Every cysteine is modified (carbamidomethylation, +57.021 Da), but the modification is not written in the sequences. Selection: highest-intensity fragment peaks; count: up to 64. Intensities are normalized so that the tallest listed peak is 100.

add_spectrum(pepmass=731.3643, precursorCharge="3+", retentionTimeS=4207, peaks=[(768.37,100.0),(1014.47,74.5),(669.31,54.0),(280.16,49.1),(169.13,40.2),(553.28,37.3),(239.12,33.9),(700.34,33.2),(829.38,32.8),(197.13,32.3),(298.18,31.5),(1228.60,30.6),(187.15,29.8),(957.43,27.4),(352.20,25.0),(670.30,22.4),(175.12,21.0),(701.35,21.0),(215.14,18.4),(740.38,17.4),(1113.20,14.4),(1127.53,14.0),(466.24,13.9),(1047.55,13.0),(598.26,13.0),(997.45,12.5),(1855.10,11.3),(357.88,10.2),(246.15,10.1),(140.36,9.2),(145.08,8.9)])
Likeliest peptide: THLMDAVPVTLGQEFSGYAR
P(correct): 0.99
Also possible: none close
Formula: C97H150N26O30S | Calculated mass: 2191.0732 Da | Mass error: -1.0 ppm | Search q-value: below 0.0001 | From protein: Fumarate hydratase class II (fumC, P9WN93) | Location: 186-205 | Taxon: Mycobacterium tuberculosis
Fragment matches: VP-CO internal at 169.13; y1 at 175.12; TL-CO internal at 187.15; VP internal at 197.13; TL internal at 215.14; b2 at 239.12; y2 at 246.15; PVT internal at 298.18; b3 at 352.20; y4 at 466.24; y5 at 553.28; b5 at 598.26; b6 at 669.31; y6 at 700.34; a7 at 740.38; b7 at 768.37; y7 at 829.38; y8 at 957.43; y9-NH3 at 997.45; y9 at 1014.47; y10 at 1127.53; y11 at 1228.60

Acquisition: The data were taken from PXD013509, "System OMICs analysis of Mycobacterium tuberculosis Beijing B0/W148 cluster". In terms of species, the sample is from Mycobacterium tuberculosis. Protein digestion was performed with trypsin. Instrument of acquisition: Q Exactive.